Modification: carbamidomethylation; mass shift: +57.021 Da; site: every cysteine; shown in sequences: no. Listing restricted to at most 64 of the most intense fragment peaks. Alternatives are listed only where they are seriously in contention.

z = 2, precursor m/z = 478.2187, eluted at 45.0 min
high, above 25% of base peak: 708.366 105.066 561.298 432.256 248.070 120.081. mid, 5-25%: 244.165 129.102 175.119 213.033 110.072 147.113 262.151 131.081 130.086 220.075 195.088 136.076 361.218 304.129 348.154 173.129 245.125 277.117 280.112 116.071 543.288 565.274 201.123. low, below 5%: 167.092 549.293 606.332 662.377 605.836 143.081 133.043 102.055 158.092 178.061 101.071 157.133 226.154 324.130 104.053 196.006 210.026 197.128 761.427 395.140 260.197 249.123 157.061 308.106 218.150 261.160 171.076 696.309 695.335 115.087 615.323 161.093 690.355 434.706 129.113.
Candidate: SCFEAVSR
ID confidence: 0.99
Mods: only the fixed ones
Chemical formula: C39H62N12O14S
Calculated mass: 954.4229 Da
Error: -0.1 ppm
Share of listed intensity explained: 52%
Cleavages seen: 7 of 7
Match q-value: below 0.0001
Order not shown by the fragments: none
What each peak is: 102.055 [immonium E], 120.081 [immonium F], 129.113 [immonium R], 133.043 [immonium C(cam)], 158.092 [y(1)-NH3], 175.119 [y(1)], 220.075 [a(2)], 245.125 [y(2)-NH3], 248.070 [b(2)], 249.123 [int(FE-CO)], 262.151 [y(2)], 277.117 [int(FE)], 280.112 [int(CF-CO)], 308.106 [int(CF)], 348.154 [int(FEA)], 361.218 [y(3)], 395.140 [b(3)], 432.256 [y(4)], 434.706 [y(7) 2+], 543.288 [y(5)-H2O], 561.298 [y(5)], 690.355 [y(6)-H2O], 708.366 [y(6)]

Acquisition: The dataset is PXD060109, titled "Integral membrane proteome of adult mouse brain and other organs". This sample is of Mus musculus origin. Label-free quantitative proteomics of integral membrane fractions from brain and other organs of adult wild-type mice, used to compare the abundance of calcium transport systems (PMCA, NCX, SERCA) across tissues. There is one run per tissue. Recorded for this sample: genotype: wild type; material: spleen; extract: integral membrane fraction (carbonate-extracted); time: adult. The peptides result from digestion with trypsin.